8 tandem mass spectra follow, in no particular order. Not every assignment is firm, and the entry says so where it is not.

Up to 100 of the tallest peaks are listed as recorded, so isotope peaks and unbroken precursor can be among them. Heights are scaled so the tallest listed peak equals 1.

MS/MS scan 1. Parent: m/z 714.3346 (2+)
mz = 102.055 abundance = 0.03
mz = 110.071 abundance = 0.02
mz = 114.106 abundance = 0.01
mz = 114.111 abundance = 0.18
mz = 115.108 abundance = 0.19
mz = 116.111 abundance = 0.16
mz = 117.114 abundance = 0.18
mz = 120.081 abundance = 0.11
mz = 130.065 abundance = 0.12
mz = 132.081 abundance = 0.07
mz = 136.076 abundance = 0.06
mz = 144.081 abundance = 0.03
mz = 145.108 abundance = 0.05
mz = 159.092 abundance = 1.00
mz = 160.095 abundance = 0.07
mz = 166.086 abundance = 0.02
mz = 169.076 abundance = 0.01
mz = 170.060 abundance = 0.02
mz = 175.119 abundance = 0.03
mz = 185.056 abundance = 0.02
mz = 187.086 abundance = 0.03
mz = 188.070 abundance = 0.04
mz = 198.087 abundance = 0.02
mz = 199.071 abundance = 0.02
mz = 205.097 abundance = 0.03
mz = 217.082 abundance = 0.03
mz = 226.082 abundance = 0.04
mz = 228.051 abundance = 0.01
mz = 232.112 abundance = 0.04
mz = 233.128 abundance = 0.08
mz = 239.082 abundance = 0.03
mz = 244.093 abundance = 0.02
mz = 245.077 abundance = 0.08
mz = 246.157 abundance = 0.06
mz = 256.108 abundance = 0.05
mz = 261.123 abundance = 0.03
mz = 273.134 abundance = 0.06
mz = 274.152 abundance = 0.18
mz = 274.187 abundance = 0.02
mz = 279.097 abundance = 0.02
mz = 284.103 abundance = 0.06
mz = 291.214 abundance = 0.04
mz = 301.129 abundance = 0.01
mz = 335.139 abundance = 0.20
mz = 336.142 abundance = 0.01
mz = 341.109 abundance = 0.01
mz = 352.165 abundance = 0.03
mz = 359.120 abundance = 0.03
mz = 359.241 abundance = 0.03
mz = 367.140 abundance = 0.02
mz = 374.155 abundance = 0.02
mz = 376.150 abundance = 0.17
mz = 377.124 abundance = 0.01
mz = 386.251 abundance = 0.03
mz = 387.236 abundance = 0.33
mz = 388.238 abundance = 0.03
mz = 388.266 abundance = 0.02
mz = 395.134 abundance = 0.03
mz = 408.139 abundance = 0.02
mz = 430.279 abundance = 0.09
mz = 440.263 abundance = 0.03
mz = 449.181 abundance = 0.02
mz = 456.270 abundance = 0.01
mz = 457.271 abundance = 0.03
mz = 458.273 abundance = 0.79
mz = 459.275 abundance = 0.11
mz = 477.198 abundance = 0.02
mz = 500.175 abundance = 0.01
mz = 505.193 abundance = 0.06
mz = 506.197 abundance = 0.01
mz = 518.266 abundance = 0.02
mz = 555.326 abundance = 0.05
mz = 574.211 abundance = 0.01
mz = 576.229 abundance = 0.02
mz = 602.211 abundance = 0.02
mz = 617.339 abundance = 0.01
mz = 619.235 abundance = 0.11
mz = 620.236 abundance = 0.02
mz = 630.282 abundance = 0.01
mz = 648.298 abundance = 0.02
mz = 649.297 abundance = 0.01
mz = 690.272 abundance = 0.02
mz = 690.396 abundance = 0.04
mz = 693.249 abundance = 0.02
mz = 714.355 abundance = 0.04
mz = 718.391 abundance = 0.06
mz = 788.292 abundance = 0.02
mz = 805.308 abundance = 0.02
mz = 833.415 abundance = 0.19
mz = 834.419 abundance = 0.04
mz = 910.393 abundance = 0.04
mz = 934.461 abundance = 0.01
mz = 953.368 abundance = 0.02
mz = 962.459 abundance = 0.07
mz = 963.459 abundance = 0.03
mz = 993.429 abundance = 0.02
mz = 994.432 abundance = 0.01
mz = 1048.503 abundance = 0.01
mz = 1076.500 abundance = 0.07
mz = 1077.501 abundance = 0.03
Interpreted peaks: nothing assigned
Hits: no confident match
Precursor neutral mass: 1426.655 Da

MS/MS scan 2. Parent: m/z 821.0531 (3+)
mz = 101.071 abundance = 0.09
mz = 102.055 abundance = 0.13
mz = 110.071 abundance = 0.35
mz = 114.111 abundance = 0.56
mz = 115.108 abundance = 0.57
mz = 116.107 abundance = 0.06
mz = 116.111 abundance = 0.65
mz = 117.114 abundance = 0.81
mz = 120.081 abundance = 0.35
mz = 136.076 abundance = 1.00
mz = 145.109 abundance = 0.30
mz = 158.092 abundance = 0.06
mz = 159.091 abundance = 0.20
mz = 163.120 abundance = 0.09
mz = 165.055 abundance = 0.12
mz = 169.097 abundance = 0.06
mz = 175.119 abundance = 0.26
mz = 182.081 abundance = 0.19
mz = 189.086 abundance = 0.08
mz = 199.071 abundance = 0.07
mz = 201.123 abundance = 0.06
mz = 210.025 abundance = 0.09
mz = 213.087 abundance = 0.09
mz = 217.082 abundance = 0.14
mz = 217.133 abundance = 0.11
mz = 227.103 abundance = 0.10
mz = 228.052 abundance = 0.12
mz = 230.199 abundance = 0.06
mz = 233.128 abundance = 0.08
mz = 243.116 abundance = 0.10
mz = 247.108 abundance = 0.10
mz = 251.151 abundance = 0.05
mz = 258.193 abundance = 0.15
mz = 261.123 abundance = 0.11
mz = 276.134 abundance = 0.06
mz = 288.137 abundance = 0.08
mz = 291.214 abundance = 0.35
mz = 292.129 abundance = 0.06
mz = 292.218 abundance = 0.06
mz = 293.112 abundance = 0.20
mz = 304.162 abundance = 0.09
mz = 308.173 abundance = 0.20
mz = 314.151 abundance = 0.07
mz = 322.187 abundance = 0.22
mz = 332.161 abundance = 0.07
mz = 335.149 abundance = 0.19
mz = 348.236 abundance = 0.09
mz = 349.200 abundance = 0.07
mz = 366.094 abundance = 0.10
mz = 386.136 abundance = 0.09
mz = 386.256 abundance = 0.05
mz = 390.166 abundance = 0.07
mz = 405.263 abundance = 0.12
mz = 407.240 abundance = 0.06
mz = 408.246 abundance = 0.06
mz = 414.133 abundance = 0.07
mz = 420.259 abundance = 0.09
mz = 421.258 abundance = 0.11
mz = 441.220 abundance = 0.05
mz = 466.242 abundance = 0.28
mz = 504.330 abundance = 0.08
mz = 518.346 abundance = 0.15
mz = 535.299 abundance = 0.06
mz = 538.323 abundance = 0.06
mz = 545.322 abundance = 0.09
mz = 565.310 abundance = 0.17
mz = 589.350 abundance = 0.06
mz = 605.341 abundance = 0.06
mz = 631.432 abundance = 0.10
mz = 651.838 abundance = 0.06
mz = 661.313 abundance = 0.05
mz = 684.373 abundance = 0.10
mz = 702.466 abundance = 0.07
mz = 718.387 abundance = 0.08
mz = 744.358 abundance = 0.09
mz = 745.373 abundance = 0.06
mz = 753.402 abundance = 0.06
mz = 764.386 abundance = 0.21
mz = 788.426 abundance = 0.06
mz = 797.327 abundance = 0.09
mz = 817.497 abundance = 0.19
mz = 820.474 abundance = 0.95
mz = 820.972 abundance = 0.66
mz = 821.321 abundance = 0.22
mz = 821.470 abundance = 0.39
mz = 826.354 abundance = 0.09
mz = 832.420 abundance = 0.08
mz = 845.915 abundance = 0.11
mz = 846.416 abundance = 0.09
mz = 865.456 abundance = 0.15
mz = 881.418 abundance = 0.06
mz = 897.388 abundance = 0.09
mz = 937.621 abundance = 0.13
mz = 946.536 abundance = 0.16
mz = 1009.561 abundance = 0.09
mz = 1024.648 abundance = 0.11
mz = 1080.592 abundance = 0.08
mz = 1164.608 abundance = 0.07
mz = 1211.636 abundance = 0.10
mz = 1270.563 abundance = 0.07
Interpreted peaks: 182.081 y1 | 308.173 b1 | 421.258 b2 | 589.350 b4 | 718.387 b5 | 865.456 b6 | 1164.608 b9 | 764.386 b12(2+) | 845.915 b13(2+) | 293.112 y2-H2O | 314.151 internal PFS-H2O | 332.161 internal PFS | 390.166 internal PEY | 102.055 immonium E | 110.071 immonium H | 120.081 immonium F | 136.076 immonium Y | 145.109 tag ion | 114.111 reporter | 115.108 reporter | 116.107 reporter | 116.111 reporter | 117.114 reporter | 846.416 b13(2+)+i
Hits:
1) (itraq4)-YLPAEFLADHPEYPFSEEY	probable
Formula: C115[13C]3H157N22[15N]O35
Error: +3.7 ppm
Matched intensity: 40%
Bonds covered: 9 of 18
Source protein: Aldo-keto reductase family 1, member C12 (Akr1c12, Q91X42)
Precursor neutral mass: 2460.137 Da

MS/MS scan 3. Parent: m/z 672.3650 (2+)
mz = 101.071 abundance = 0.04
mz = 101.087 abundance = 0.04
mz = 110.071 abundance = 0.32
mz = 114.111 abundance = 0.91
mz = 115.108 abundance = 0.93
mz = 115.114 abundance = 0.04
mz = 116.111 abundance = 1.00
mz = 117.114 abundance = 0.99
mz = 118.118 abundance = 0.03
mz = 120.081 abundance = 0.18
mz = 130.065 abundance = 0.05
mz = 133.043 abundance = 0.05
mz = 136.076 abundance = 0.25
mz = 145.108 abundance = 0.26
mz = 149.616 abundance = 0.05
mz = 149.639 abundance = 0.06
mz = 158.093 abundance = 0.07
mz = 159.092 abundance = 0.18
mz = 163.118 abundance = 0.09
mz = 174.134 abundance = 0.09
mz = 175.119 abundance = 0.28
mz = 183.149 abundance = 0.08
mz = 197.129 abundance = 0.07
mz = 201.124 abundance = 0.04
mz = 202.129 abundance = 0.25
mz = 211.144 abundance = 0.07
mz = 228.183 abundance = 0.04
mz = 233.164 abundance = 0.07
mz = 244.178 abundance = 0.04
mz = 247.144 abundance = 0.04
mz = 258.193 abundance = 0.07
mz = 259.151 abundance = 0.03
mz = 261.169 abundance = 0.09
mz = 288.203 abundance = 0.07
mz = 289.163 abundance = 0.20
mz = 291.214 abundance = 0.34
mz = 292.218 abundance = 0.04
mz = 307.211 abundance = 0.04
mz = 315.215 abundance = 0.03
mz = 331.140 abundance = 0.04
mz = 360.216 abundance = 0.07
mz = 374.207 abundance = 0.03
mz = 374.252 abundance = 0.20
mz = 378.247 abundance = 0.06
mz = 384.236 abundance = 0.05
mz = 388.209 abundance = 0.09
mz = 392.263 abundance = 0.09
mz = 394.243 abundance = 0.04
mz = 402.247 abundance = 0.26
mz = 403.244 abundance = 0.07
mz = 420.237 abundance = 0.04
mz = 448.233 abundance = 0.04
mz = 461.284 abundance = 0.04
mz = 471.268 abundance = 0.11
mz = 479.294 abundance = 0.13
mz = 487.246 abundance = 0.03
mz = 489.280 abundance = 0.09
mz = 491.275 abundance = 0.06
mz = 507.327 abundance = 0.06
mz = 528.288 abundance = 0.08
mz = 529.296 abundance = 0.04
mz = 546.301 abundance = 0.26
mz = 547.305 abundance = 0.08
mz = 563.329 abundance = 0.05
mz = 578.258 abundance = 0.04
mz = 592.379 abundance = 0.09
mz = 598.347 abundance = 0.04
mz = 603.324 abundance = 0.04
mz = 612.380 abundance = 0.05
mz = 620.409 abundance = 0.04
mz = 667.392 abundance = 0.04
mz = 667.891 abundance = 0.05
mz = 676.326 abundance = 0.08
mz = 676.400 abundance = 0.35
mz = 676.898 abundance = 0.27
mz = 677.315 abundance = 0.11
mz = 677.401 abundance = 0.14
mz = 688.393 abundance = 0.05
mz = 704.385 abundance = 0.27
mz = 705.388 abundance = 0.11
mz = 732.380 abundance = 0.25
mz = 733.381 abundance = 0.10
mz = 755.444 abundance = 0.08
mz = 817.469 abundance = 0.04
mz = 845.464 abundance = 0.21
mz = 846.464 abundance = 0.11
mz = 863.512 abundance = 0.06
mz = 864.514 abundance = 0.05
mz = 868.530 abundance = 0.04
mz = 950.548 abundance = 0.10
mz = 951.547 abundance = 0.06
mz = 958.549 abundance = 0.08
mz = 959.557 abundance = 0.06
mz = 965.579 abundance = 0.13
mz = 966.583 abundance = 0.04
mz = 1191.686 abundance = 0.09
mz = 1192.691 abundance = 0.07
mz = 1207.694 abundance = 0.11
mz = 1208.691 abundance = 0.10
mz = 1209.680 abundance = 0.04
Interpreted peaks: nothing assigned
Hits: no peptide assigned
Precursor neutral mass: 1342.715 Da

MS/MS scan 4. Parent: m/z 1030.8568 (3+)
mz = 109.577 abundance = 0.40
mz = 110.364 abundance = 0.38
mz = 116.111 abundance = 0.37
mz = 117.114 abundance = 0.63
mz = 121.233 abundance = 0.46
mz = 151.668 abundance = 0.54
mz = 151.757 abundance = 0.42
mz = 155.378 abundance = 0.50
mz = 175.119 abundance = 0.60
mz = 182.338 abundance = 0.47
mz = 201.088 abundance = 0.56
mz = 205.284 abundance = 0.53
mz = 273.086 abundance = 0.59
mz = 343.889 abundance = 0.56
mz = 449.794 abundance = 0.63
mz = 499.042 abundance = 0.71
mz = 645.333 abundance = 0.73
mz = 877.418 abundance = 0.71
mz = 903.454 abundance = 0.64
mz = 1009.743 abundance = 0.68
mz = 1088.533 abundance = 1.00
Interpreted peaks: nothing assigned
Hits: not identified
Precursor neutral mass: 3089.549 Da

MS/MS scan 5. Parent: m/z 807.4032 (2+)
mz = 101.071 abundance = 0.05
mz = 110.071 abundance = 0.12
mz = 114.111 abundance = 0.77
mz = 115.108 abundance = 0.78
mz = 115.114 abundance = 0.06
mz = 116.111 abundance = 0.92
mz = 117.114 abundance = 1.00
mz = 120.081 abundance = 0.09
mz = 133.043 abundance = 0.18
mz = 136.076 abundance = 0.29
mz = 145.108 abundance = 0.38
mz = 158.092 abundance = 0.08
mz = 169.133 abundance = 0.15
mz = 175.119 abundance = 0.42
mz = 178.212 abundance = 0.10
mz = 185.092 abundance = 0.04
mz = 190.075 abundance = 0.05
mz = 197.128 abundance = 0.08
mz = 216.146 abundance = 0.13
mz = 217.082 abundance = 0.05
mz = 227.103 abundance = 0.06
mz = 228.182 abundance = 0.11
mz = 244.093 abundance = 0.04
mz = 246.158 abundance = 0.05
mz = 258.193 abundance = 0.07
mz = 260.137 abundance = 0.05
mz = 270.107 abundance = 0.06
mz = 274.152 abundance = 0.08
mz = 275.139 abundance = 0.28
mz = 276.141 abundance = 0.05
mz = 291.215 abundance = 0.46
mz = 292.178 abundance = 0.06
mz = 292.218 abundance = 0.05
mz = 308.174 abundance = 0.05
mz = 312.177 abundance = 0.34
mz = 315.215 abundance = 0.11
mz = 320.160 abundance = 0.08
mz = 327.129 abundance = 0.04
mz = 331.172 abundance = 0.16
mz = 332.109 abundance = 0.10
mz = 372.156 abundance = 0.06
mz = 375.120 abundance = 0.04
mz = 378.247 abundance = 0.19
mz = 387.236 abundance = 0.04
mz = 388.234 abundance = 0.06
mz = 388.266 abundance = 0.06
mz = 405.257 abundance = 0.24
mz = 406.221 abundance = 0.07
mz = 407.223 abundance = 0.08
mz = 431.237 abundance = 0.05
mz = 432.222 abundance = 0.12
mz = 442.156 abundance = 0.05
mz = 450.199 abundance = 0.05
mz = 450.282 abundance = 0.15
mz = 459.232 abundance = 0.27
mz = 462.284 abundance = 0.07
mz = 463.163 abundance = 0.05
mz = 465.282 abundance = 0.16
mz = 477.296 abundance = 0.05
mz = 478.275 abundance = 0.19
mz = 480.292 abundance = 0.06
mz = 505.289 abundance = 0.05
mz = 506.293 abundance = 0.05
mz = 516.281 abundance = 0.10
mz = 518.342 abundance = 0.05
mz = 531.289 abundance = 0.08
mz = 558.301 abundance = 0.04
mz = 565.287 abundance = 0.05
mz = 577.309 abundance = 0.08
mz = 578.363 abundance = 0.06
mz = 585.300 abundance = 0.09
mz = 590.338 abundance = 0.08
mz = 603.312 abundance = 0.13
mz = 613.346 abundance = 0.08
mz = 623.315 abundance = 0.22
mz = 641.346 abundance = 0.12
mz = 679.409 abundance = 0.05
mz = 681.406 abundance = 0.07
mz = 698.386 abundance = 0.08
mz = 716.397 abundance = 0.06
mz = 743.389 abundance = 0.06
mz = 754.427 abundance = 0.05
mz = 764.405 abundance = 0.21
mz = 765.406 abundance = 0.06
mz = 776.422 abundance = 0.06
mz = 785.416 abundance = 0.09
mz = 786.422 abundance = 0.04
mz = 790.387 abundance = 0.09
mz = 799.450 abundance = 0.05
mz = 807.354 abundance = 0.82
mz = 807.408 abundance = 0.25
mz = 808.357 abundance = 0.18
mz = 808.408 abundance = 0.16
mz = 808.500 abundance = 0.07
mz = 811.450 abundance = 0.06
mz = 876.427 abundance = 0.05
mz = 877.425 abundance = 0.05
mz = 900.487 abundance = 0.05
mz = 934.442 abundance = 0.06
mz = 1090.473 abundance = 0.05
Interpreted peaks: 291.215 y1 | 405.257 y2 | 590.338 y4 | 776.422 y5 | 216.146 b1 | 432.222 b3 | 531.289 b4 | 388.234 y2-NH3 | 807.408 precursor(2+) | 101.071 immonium Q | 120.081 immonium F | 133.043 immonium C(cam) | 145.108 tag ion | 114.111 reporter | 115.108 reporter | 115.114 reporter | 116.111 reporter | 117.114 reporter | 292.218 y1+i
Hits:
1) (itraq4)-ASEVFC(cam)WGQNK(itraq4)	probable
Formula: C66[13C]6H108N18[15N]2O20S
Error: +0.4 ppm
Matched intensity: 41%
Bonds covered: 7 of 10
Source protein: Probable E3 ubiquitin-protein ligase HERC4 (Herc4, Q6PAV2)
Precursor neutral mass: 1612.792 Da

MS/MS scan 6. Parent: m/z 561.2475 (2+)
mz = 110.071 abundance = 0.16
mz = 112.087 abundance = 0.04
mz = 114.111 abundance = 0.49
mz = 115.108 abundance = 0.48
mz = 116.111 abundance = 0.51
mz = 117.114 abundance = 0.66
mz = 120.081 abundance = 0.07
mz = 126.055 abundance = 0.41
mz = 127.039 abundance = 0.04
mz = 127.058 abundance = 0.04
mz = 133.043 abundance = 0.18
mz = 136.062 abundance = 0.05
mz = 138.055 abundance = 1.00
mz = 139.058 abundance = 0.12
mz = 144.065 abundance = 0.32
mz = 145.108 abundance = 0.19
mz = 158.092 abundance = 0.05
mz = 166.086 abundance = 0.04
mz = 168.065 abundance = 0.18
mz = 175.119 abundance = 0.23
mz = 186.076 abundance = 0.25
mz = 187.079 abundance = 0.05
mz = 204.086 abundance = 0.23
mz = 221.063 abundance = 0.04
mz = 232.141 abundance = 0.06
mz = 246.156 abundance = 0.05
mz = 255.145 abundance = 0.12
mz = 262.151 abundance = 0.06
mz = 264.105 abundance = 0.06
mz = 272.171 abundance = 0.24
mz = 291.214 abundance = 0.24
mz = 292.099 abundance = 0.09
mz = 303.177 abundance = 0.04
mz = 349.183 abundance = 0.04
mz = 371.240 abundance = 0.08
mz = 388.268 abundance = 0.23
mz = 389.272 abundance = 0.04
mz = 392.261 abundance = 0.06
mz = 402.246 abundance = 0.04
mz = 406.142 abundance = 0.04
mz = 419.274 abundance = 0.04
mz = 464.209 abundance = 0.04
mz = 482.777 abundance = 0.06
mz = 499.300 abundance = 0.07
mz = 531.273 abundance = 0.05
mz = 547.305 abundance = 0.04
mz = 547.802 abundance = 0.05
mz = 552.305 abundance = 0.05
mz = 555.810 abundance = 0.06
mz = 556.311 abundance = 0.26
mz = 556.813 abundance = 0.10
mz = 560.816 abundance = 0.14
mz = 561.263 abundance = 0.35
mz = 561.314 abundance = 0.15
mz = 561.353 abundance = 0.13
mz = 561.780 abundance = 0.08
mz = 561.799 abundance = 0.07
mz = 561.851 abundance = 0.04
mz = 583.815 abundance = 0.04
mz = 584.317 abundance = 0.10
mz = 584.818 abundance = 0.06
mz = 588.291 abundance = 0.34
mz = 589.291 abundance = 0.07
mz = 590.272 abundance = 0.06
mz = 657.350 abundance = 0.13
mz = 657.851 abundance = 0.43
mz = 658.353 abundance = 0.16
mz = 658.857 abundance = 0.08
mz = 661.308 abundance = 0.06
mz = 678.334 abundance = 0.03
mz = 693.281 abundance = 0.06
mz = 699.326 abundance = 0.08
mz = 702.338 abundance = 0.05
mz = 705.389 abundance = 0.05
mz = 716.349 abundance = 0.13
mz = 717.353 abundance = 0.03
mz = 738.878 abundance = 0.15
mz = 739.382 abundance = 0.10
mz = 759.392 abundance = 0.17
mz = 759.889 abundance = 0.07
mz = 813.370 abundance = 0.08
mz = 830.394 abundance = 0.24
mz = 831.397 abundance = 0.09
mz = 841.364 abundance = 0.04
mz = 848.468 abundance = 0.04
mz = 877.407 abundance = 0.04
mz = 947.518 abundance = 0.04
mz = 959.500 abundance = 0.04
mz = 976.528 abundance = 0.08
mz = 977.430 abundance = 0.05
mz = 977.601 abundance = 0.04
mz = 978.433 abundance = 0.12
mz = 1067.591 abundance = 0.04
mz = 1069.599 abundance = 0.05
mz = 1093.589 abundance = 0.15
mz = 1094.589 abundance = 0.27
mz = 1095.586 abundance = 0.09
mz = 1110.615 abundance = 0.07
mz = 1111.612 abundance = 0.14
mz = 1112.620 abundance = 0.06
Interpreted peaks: nothing assigned
Hits: unknown
Precursor neutral mass: 1120.480 Da

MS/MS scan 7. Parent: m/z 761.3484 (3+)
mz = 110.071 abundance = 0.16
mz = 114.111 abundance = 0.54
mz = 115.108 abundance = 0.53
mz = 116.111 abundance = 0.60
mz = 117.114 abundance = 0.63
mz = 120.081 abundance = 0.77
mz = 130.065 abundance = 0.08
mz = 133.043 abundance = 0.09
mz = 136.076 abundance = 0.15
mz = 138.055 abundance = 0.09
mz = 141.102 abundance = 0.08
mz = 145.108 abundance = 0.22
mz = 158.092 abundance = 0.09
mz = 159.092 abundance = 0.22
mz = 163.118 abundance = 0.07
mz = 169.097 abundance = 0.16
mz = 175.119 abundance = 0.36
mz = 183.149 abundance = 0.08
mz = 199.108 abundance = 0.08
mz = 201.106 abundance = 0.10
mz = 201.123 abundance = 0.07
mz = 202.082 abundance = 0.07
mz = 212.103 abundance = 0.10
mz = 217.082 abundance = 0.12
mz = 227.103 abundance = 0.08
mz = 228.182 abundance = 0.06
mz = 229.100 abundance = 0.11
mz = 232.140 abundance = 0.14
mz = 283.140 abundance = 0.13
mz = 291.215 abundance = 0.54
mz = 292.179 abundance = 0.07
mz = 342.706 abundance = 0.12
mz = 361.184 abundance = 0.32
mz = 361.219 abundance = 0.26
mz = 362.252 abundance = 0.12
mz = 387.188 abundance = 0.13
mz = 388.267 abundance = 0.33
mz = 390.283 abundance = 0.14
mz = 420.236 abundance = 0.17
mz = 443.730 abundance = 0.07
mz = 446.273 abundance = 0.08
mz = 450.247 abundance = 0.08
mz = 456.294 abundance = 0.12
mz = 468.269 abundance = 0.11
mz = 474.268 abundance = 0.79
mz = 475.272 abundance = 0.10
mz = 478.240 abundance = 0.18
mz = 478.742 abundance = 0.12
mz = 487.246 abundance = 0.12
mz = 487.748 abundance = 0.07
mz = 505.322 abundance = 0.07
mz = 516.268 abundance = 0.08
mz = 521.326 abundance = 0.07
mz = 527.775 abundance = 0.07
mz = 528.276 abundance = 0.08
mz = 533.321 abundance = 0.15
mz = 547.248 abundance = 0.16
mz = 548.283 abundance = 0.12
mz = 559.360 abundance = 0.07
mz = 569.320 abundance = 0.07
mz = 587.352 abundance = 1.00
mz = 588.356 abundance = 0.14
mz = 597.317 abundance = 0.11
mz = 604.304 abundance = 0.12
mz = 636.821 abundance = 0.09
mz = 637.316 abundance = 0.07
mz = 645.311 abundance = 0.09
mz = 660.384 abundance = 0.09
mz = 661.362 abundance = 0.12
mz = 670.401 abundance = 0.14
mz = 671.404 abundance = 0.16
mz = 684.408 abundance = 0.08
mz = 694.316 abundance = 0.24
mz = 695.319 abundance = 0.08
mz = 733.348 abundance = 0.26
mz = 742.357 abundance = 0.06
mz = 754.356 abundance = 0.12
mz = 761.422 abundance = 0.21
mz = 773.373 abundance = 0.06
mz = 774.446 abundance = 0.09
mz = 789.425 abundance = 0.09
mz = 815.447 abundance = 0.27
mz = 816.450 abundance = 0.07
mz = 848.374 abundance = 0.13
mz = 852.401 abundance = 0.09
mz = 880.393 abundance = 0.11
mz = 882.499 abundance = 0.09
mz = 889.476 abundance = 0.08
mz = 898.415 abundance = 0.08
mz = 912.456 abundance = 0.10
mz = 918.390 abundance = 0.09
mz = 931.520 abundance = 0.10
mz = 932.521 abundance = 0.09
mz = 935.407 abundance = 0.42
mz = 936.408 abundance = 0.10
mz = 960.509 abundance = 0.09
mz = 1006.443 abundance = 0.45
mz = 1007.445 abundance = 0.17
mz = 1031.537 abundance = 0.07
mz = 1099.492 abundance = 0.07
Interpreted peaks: 516.268 y5 | 292.179 b1 | 450.247 b3 | 597.317 b4 | 898.415 b6 | 1099.492 b8 | 217.082 y2-H2O | 569.320 a4 | 120.081 immonium F | 159.092 immonium W | 145.108 tag ion | 114.111 reporter | 115.108 reporter | 116.111 reporter | 117.114 reporter
Hits:
1) (itraq4)-FTGFWDSNPEDQPTPAIES	unlikely
Precursor neutral mass: 2281.023 Da

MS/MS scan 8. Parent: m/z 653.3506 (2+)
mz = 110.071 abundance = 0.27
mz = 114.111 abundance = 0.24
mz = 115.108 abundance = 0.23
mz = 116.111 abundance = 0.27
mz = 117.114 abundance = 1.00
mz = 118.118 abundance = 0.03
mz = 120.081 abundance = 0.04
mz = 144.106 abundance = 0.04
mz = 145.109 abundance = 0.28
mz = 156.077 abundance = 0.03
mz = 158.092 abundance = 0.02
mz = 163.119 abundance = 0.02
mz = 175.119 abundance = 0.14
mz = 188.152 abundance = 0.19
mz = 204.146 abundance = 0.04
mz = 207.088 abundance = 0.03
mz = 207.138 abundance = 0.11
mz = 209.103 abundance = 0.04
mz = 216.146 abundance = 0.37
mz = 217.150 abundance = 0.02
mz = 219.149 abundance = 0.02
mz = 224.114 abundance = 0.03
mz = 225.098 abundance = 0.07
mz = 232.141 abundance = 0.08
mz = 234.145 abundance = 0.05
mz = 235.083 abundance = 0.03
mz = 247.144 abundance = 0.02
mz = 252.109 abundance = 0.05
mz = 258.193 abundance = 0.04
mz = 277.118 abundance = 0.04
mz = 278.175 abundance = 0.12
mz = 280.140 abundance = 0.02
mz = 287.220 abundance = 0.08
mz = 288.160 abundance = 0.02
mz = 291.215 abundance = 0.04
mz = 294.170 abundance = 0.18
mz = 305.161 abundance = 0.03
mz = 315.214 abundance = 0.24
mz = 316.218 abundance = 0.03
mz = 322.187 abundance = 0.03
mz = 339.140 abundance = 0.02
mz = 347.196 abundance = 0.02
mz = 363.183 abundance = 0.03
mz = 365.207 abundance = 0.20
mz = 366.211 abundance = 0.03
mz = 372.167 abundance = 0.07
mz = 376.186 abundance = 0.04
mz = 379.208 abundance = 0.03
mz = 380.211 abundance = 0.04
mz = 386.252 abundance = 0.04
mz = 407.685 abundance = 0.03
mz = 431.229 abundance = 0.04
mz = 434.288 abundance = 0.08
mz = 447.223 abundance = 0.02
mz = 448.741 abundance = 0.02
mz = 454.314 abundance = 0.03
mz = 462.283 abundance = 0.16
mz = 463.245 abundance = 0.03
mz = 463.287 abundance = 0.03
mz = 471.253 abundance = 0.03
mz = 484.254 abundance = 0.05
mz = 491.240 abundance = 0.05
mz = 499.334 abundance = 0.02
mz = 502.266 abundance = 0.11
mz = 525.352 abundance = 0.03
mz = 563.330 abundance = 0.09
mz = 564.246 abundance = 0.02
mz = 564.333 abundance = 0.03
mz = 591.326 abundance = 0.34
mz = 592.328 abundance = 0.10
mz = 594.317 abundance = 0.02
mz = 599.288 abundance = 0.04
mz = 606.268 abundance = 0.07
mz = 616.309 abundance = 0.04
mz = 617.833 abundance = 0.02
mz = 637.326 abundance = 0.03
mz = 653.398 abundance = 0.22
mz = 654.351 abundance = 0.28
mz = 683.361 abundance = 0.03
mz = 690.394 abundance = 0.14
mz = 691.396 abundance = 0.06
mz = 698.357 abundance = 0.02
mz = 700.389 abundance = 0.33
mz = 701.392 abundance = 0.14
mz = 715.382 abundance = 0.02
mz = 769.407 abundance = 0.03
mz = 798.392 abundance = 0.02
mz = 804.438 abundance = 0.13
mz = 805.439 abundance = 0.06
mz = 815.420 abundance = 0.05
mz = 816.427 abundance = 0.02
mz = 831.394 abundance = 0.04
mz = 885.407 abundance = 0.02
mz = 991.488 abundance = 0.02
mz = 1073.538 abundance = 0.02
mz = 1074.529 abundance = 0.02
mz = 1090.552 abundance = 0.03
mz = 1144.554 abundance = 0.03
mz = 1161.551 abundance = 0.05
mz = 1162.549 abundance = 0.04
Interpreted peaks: nothing assigned
Hits: none found
Precursor neutral mass: 1304.687 Da

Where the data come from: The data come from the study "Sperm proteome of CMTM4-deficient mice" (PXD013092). The biological source of the sample is Mus musculus. The sample: material: sperm; itraq mix: Cmtm4 knockout and wild type. Proteolysis: trypsin. Mass spectrometer used: Q Exactive.